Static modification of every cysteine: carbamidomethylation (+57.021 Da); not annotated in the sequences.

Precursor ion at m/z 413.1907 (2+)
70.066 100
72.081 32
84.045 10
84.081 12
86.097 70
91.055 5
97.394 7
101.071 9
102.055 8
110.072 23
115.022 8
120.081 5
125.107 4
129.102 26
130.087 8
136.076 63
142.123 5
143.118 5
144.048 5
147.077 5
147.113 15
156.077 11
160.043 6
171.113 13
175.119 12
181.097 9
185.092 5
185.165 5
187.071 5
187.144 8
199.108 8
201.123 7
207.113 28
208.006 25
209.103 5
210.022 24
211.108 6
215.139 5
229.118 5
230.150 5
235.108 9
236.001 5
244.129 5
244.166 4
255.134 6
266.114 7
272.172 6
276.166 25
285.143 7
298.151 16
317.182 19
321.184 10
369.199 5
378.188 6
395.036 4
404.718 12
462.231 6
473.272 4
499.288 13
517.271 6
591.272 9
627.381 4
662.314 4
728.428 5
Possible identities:
- YAEADTR (70%)
Assignments:
ion	m/z
y1	175.12
y2	276.17
y4	462.23
y5	591.27
y6	662.31
b2	235.11
a2	207.11
imm(E-H2O)	84.05
imm(E)	102.06
imm(Y)	136.08

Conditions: Taxon: Porites lobata. The sample: material: coral fragment; extract: host S9 post-mitochondrial protein fraction, tryptic digest. The digest was prepared with trypsin. These are HCD spectra acquired on Q Exactive.